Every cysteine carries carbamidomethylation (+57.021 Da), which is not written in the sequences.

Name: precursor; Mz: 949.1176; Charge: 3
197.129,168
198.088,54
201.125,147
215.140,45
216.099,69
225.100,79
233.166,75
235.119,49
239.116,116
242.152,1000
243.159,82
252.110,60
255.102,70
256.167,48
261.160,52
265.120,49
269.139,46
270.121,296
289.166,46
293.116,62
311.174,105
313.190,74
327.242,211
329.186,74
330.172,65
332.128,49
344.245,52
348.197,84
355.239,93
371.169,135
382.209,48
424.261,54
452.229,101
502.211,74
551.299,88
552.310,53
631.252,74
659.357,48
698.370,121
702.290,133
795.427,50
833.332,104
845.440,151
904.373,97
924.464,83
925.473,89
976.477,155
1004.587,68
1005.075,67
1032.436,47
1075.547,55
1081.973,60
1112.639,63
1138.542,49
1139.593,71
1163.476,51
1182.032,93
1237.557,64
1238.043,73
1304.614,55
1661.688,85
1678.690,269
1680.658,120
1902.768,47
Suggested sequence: VAAIQSIFISHPTGEMMQAMAEMTHN
Probability correct: 0.99
Mods: none; Mass error: +8.5 ppm; Explained intensity: 64%; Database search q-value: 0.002; Cleavage: one end was not made by the enzyme; Residues the ladder does not order: V1-A3, S6-I7, F8-I9, S10-H11, P12-M16, H25-N26
Matched peaks: b3 242.152, y2 270.121, y15 1678.690, a4 327.242, int. SI 201.125, y3 371.169, y6 702.290, int. TH 239.116, int. IQS-H2O 311.174, y7 833.332, y8 904.373, b4 355.239, y21++ 1182.032, y15-NH3 1661.688, int. SIF 348.197, int. SH 225.100, int. IF-CO 233.166, y5 631.252, int. IQS 329.186, y4 502.211, int. AIQ 313.190, int. QS 216.099, y22-NH3++ 1237.557, y19++ 1081.973, y2-H2O 252.110, int. QS-H2O 198.088, b6-H2O 552.310, int. IF 261.160, y10 1163.476, int. HP 235.119, int. MAE 332.128, int. AAI 256.167, y9 1032.436, y17 1902.768

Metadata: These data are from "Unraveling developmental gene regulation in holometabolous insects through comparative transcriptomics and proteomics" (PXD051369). The material is from Bombyx mori. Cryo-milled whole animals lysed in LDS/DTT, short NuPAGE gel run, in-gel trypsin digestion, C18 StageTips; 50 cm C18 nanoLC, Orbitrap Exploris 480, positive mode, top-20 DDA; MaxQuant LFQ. Conditions of this sample: material: whole animal; time: egg, freshly laid (white); stage: egg. Digestion protease: trypsin. Fragmentation was carried out by HCD, with Orbitrap Exploris 480 as the instrument.